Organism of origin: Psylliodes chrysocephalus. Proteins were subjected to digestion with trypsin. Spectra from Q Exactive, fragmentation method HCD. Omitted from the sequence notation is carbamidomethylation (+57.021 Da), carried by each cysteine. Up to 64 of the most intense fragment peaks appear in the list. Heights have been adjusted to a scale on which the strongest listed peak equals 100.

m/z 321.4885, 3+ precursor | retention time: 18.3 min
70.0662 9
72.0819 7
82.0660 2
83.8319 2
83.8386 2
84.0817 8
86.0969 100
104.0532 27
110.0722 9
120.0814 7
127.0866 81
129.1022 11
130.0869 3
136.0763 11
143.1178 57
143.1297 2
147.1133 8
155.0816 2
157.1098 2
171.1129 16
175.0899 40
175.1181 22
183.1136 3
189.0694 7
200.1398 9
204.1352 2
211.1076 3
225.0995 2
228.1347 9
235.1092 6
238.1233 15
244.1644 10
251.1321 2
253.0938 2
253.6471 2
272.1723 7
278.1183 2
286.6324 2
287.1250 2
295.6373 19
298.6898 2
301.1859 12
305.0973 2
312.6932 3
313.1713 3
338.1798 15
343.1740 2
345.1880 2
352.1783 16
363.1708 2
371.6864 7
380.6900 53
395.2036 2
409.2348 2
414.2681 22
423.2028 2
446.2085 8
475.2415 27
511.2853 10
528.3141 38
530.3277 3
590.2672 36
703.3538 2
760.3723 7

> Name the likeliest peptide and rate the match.
AMGLDHYR
P(correct): 0.99

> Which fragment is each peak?
175.12 -> y1, 338.18 -> y2, 475.24 -> y3, 238.12 -> y3++, 590.27 -> y4, 295.64 -> y4++, 703.35 -> y5, 352.18 -> y5++, 760.37 -> y6, 380.69 -> y6++, 446.21 -> y7++, 157.11 -> y1-H2O, 286.63 -> y4-H2O++, 287.13 -> y4-NH3++, 343.17 -> y5-H2O++, 371.69 -> y6-H2O++, 175.09 -> a2, 143.12 -> internal GL-CO, 171.11 -> internal GL, 189.07 -> internal MG, 225.10 -> internal DH-CO, 253.09 -> internal DH, 86.10 -> imm L/I, 104.05 -> imm M, 110.07 -> imm H, 136.08 -> imm Y

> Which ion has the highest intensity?
The signal at m/z 86.0969 corresponds to imm L/I, namely the immonium ion of leucine or isoleucine.

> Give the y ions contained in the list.
y1, y2, y3, y4, y5, y6 and y7.

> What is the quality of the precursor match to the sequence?
m/z calculated: 321.4886. Resulting error: -0.3 ppm.